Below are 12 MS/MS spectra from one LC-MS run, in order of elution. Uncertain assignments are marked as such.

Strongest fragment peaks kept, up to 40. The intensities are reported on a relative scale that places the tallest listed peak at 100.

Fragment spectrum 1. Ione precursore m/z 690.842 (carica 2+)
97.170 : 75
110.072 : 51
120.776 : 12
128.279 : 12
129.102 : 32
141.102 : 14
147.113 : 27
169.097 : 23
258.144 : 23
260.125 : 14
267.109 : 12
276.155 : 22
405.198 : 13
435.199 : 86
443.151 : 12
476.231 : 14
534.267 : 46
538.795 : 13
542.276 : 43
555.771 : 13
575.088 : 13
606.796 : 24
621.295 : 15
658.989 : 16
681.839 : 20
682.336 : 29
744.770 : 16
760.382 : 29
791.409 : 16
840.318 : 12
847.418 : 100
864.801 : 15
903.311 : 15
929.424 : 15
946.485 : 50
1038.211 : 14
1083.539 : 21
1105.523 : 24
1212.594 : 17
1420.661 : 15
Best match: (+26)-AAEHVSAVNAEEK
Assignment confidence: high
Fragment matches: 110.072: imm. H | 129.102: y1-H2O+ | 141.102: a2+ | 147.113: y1+ | 169.097: b2+ | 258.144: y2-H2O+ | 267.109: int(EH) | 276.155: y2+ | 405.198: y3+ | 435.199: b4+ | 476.231: y4+ | 534.267: b5+ | 542.276: y10++ | 606.796: y11++ | 621.295: b6+ | 681.839: p-H2O++ | 682.336: p-NH3++ | 760.382: y7+ | 791.409: b8+ | 847.418: y8+ | 946.485: y9+ | 1083.539: y10+ | 1105.523: b11+ | 1212.594: y11+

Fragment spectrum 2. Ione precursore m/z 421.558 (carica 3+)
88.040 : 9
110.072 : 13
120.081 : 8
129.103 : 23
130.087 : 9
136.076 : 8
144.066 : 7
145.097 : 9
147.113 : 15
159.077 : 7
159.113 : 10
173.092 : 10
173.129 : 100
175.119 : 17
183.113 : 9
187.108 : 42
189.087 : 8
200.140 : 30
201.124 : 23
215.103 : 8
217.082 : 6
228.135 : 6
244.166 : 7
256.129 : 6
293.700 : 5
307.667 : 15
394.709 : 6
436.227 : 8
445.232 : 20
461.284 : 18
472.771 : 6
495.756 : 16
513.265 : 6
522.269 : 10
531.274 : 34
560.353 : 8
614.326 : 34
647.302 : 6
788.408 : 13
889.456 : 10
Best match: SLATTC(nem)VASKR isolated at M+1
Assignment confidence: very high
Fragment matches: 145.097: int(AT-CO) | 159.077: int(AS) | 173.092: int(AT) | 173.129: a2+ | 175.119: y1+ | 183.113: b2-H2O+ | 201.124: b2+ | 244.166: a3+ | 394.709: y6++ | 436.227: y7-H2O++ | 445.232: y7++ | 461.284: y4+ | 495.756: y8++ | 522.269: y9-H2O++ | 531.274: y9++ | 560.353: y5+ | 788.408: y6+ | 889.456: y7+

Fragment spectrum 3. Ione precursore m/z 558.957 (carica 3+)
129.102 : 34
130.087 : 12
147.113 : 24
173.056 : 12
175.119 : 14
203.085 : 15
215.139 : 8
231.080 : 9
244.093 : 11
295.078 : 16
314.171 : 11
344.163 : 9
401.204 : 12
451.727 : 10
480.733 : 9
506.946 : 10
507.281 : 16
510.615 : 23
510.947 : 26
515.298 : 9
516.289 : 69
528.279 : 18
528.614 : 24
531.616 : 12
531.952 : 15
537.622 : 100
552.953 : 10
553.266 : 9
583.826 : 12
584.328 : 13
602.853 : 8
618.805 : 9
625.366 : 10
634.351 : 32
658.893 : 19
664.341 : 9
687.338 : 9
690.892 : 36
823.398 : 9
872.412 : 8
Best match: MM(diox)LTHLVVRPGM(ox)GGK
Assignment confidence: very low
Competing matches: M(diox)MLTHLVVRPGM(ox)GGK [very low]
The fragments leave the site open.
Fragment matches for the first candidate: 129.102: y1-H2O+ | 130.087: y1-NH3+ | 147.113: y1+ | 295.078: b2+ | 515.298: y10++ | 537.622: p-CH4SO+++ | 552.953: p-H2O+++ | 583.826: y11++ | 584.328: y11++ 13C | 634.351: y12++ | 658.893: y13-CH4SO++ | 690.892: y13++

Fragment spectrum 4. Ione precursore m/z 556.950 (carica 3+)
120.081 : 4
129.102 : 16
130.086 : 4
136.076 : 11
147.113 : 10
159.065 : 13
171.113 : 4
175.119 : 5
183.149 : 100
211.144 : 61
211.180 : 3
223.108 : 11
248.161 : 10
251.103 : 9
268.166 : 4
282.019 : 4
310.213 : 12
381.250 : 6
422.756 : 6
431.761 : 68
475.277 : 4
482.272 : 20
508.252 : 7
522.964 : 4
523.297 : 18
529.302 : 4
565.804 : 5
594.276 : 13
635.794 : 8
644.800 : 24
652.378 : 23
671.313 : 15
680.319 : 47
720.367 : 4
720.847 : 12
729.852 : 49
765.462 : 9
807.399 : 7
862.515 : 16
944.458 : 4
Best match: (+26)-ALVATGDAHSHTSFTK
Assignment confidence: moderate
Fragment matches: 120.081: imm. F | 129.102: y1-H2O+ | 130.086: y1-NH3+ | 147.113: y1+ | 171.113: int(VA) | 183.149: a2+ | 211.144: b2+ | 248.161: y2+ | 310.213: b3+ | 381.250: b4+ | 508.252: y9++ | 594.276: y11++ | 635.794: y12-H2O++ | 644.800: y12++ | 671.313: y13-H2O++ | 680.319: y13++ | 720.367: y6+ | 720.847: y14-H2O++ | 729.852: y14++ | 807.399: y7+ | 944.458: y8+

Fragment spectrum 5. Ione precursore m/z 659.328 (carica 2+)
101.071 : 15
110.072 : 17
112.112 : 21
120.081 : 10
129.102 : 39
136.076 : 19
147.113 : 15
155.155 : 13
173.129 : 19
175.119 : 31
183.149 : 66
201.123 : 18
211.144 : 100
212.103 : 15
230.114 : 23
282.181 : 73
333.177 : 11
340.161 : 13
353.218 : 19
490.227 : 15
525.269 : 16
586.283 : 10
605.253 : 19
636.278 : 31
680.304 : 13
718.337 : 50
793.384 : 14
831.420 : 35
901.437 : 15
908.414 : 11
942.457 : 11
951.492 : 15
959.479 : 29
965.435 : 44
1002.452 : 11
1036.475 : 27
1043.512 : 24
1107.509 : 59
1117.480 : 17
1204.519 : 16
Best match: (+26)-IAAAGDLETM(ox)QR
Assignment confidence: high
Fragment matches: 101.071: imm. Q | 112.112: a1+ | 175.119: y1+ | 183.149: a2+ | 211.144: b2+ | 282.181: b3+ | 353.218: b4+ | 525.269: b6+ | 680.304: y5+ | 793.384: y6+ | 901.437: y8-CH4SO+ | 908.414: y7+ | 965.435: y8+ | 1036.475: y9+ | 1043.512: y10-CH4SO+ | 1107.509: y10+

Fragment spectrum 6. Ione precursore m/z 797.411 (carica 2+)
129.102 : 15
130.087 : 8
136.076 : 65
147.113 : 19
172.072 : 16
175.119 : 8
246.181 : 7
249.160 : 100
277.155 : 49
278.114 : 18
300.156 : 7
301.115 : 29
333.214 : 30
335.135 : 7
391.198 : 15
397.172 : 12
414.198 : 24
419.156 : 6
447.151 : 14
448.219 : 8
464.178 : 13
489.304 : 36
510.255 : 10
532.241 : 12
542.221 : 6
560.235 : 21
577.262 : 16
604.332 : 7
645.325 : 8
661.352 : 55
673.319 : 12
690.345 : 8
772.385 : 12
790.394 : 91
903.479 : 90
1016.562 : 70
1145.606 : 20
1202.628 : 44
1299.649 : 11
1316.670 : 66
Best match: IYNGELIEGDGVSVK isolated at M+1
Assignment confidence: very high
Fragment matches: 129.102: y1-H2O+ | 130.087: y1-NH3+ | 136.076: imm. Y | 147.113: y1+ | 172.072: int(NG) | 246.181: y2+ | 249.160: a2+ | 277.155: b2+ | 278.114: int(YN) | 300.156: int(GEL) | 301.115: int(NGE) | 333.214: y3+ | 335.135: int(YNG) | 391.198: b3+ | 414.198: int(NGEL) | 448.219: b4+ | 464.178: int(YNGE) | 489.304: y5+ | 560.235: b5-NH3+ | 577.262: b5+ | 604.332: y6+ | 661.352: y7+ | 673.319: b6-NH3+ | 690.345: b6+ | 772.385: y8-H2O+ | 790.394: y8+ | 903.479: y9+ | 1016.562: y10+ | 1145.606: y11+ | 1202.628: y12+ | 1299.649: y13-NH3+ | 1316.670: y13+

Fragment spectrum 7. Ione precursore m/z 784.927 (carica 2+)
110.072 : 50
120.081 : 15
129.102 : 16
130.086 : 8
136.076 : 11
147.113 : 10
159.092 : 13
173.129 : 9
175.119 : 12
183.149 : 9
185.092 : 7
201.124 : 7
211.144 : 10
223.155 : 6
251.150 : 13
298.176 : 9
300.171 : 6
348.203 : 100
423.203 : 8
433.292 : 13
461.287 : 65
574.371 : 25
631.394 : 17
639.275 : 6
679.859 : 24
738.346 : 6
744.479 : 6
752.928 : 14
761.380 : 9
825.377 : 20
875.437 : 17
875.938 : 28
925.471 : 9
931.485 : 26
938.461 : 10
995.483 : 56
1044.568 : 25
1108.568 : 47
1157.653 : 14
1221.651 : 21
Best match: (+26)-IAHLLGLSVTDM(ox)TR
Assignment confidence: high
Fragment matches: 110.072: imm. H | 173.129: int(LS-CO) | 175.119: y1+ | 183.149: a2+ | 201.124: int(LS) | 211.144: b2+ | 223.155: int(HL-CO) | 251.150: int(HL) | 348.203: b3+ | 423.203: y3+ | 433.292: a4+ | 461.287: b4+ | 574.371: b5+ | 631.394: b6+ | 639.275: y5+ | 679.859: y12++ | 738.346: y6+ | 744.479: b7+ | 752.928: p-CH4SO++ | 761.380: y7-CH4SO+ | 825.377: y7+ | 931.485: y9-CH4SO+ | 938.461: y8+ | 995.483: y9+ | 1044.568: y10-CH4SO+ | 1108.568: y10+ | 1157.653: y11-CH4SO+ | 1221.651: y11+

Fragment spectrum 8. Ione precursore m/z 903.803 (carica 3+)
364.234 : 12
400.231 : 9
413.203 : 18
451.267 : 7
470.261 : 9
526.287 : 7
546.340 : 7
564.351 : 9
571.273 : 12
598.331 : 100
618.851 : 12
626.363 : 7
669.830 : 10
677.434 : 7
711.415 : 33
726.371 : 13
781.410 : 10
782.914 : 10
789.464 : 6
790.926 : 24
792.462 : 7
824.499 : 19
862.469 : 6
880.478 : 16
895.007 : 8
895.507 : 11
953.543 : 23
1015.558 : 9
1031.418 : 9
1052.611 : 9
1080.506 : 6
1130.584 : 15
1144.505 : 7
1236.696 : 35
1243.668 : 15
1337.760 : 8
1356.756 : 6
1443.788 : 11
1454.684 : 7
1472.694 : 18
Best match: TDVGPTPIVSAM(ox)TDAPSVEILPTPQR isolated at M+1
Assignment confidence: high
Fragment matches: 400.231: y3+ | 413.203: int(PSVE) | 526.287: int(PSVEI) | 571.273: b6+ | 598.331: y5+ | 618.851: y11++ | 711.415: y6+ | 781.410: b8+ | 824.499: y7+ | 862.469: b9-H2O+ | 880.478: b9+ | 953.543: y8+ | 1052.611: y9+ | 1236.696: y11+ | 1454.684: b15-H2O+ | 1472.694: b15+

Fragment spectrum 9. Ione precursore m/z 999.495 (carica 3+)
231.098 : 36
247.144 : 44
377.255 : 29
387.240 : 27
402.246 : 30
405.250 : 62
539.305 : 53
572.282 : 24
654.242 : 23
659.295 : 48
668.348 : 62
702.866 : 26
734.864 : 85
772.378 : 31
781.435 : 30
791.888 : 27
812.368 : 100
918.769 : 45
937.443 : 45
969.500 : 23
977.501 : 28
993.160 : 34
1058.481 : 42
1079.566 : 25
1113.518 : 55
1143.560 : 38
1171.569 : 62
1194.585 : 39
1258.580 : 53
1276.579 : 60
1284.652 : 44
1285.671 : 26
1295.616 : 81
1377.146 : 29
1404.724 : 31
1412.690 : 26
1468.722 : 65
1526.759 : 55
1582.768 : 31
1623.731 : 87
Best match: KIYPDYYDIIQNPIDM(ox)NTIEHNIR isolated at M+2
Assignment confidence: very high
Fragment matches: 377.255: a3+ | 387.240: b3-H2O+ | 402.246: y3+ | 405.250: b3+ | 539.305: y4+ | 572.282: y9++ | 654.242: int(PDYYD) | 668.348: y5+ | 702.866: y12-CH4SO++ | 734.864: y12++ | 781.435: y6+ | 791.888: y13++ | 977.501: p-CH4SO+++ | 993.160: p-NH3+++ | 1058.481: b8+ | 1079.566: y9-CH4SO+ | 1143.560: y9+ | 1171.569: b9+ | 1194.585: y10-CH4SO+ | 1258.580: y10+ | 1284.652: b10+ | 1295.616: y21++ | 1377.146: y22++ | 1404.724: y12-CH4SO+ | 1468.722: y12+ | 1526.759: b12+ | 1582.768: y13+

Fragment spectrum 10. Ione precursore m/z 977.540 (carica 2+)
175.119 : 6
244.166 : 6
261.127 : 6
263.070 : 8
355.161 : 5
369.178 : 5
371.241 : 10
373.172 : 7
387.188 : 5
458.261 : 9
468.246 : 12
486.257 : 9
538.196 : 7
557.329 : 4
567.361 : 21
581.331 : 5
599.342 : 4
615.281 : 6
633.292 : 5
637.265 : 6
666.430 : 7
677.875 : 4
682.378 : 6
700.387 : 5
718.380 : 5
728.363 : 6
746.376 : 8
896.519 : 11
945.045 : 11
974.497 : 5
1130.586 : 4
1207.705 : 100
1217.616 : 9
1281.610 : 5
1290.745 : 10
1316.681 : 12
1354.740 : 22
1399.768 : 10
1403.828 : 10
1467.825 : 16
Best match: LSEGVLM(ox)PTLTEVPVPVR isolated at M+1
Assignment confidence: very high
Fragment matches: 175.119: y1+ | 261.127: int(LM(ox)) | 369.178: b4-H2O+ | 371.241: y3+ | 373.172: int(SEGV) | 387.188: b4+ | 458.261: a5+ | 468.246: b5-H2O+ | 486.257: b5+ | 567.361: y5+ | 581.331: b6-H2O+ | 599.342: b6+ | 666.430: y6+ | 677.875: y12++ | 682.378: b7-CH4SO+ | 718.380: a7+ | 728.363: b7-H2O+ | 746.376: b7+ | 896.519: y8+ | 945.045: p-CH4SO++ | 1207.705: y11+ | 1290.745: y12-CH4SO+ | 1354.740: y12+ | 1403.828: y13-CH4SO+ | 1467.825: y13+

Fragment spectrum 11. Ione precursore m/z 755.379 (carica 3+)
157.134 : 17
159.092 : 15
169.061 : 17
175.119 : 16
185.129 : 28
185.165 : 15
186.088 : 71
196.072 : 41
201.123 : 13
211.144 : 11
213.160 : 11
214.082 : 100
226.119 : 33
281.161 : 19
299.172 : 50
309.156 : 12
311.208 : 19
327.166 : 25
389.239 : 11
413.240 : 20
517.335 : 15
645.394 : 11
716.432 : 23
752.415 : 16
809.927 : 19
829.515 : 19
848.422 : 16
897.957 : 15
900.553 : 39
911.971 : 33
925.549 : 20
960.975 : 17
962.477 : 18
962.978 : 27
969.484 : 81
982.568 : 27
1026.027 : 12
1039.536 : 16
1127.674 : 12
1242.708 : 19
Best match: GPAIEVFALTQAFKDDSNPNK isolated at M+2
Assignment confidence: low
Fragment matches: 226.119: b3+ | 848.422: y15++ | 897.957: y16++ | 962.477: y17++ | 962.978: y17++ 13C

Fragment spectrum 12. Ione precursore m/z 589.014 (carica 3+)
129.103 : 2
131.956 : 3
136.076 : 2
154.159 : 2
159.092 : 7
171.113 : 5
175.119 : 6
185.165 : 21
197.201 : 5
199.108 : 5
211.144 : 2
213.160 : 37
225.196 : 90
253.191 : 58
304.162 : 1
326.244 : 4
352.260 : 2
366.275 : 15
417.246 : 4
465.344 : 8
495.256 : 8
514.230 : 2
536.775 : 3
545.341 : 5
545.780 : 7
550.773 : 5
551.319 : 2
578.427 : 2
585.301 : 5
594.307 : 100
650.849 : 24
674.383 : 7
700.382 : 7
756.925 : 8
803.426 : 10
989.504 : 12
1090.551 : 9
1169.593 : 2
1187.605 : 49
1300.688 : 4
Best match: (+26)-LLIVIPTWEEKLER
Assignment confidence: moderate
Fragment matches: 159.092: imm. W | 171.113: int(PT-CO) | 175.119: y1+ | 185.165: int(IV-CO) | 199.108: int(PT) | 211.144: int(IP) | 213.160: int(IV) | 225.196: a2+ | 253.191: b2+ | 304.162: y2+ | 326.244: int(LIV) | 366.275: b3+ | 417.246: y3+ | 465.344: b4+ | 495.256: y7++ | 514.230: int(PTWE) | 536.775: y8-H2O++ | 545.341: y4+ | 545.780: y8++ | 578.427: b5+ | 585.301: y9-H2O++ | 594.307: y9++ | 650.849: y10++ | 674.383: y5+ | 700.382: y11++ | 756.925: y12++ | 803.426: y6+ | 989.504: y7+ | 1090.551: y8+ | 1169.593: y9-H2O+ | 1187.605: y9+ | 1300.688: y10+

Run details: This sample is of Drosophila melanogaster origin. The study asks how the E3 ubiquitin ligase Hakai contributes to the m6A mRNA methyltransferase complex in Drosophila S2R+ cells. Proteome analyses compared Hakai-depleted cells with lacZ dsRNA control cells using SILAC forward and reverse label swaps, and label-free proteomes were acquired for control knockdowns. Sample details: strain: S2R+; material: cells; genotype: control knockdown (lacZ dsRNA). Digestion protease: trypsin. These are HCD spectra acquired on Q Exactive Plus.